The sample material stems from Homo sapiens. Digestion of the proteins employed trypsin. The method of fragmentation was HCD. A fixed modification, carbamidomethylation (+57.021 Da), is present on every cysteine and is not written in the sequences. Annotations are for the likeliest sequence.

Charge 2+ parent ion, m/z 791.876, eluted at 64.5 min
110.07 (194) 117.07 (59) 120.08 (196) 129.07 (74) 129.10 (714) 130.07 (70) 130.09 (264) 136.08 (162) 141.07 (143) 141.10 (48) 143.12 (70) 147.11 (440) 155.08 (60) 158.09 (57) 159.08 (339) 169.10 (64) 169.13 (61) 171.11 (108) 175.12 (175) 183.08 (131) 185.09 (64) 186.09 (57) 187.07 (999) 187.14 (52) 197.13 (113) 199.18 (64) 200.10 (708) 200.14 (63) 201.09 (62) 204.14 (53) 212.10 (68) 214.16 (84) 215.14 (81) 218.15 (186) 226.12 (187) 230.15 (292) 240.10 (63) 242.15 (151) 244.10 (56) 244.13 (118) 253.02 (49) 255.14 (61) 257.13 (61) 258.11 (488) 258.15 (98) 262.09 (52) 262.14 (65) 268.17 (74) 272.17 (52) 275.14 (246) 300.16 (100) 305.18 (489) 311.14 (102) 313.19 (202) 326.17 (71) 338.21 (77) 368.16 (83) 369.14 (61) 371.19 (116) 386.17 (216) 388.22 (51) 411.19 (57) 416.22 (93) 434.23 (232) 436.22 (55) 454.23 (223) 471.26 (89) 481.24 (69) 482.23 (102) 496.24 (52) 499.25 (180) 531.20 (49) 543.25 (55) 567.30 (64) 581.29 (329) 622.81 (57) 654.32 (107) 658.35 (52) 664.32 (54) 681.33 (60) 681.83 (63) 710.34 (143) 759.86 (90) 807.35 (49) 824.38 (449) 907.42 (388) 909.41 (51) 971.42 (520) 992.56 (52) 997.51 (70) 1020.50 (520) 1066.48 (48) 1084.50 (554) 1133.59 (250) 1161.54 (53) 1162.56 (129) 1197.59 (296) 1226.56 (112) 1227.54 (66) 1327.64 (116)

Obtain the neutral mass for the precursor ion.
1581.737 Da = 2 × (m/z − 1.00728).

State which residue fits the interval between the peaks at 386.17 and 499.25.
The residue mass of leucine or isoleucine (L/I) is 113.08, which matches the gap of 113.08.

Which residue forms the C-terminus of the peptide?
The residue is lysine (K).

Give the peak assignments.
b2 187.07, y1-H2O 129.10, int AQ 200.10, y9 1084.50, y9-CH4SO 1020.50, y8 971.42, y3 305.18, b3 258.11, y7 824.38, y1 147.11, y8-CH4SO 907.42, a2 159.08, y5 581.29, y10 1197.59, y1-NH3 130.09, y10-CH4SO 1133.59, y4 434.23, b4 386.17, int AQL 313.19, Imm-F 120.08, y2 218.15, b5 499.25, int QL 242.15, y6 710.34, int EA-H2O 183.08, y11-H2O++ 654.32, b5-NH3 482.23, y4-H2O 416.22, a5 471.26, int QL-CO 214.16, b4-H2O 368.16, b5-H2O 481.24, b3-H2O 240.10, y2-H2O 200.14, int EA 201.09, b4-NH3 369.14, int NE 244.10, int M(ox)N 262.09, y7-NH3 807.35, y9-H2O 1066.48

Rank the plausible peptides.
GEAQLLM(ox)NEFESAK
Est. probability: 99%

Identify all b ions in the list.
b2, b3, b4 and b5.

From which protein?
Peptidyl-prolyl cis-trans isomerase FKBP5 (FKBP5, Q13451), residues 358 to 371.